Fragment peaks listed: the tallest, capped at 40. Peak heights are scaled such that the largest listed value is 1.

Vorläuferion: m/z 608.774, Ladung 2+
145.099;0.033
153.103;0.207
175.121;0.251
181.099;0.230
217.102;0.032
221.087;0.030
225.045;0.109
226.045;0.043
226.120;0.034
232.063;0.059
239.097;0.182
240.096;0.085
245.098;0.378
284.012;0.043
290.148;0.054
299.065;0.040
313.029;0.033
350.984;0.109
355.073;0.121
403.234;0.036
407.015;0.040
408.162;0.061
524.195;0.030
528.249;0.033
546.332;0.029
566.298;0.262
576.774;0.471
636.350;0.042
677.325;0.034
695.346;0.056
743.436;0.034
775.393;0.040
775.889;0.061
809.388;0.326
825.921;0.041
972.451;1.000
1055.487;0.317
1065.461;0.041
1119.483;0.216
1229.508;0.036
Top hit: PM(ox)YNEYLDR, probability 99%
Modified residues: oxidation on M2
Molecular formula: C53H77N13O18S
Theoretical neutral mass: 1215.5230 Da
Share of listed intensity explained: 71%
Protein: Golgi to ER traffic protein 4 homolog (GET4, Q7L5D6)
Protein's organism: Homo sapiens
Neutral mass: 1215.533 Da
Order not fixed by the main ion series: none
Peaks accounted for:
  972.451 y7
  576.774 parent-CH4SO^2
  245.098 b2
  809.388 y6
  1055.487 y8-CH4SO
  566.298 y4
  175.121 y1
  181.099 b2-CH4SO
  1119.483 y8
  408.162 b3
  695.346 y5
  290.148 y2
  403.234 y3
  677.325 y5-H2O
  217.102 a2

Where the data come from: The sample under study is from Homo sapiens. Peptides were fragmented with HCD.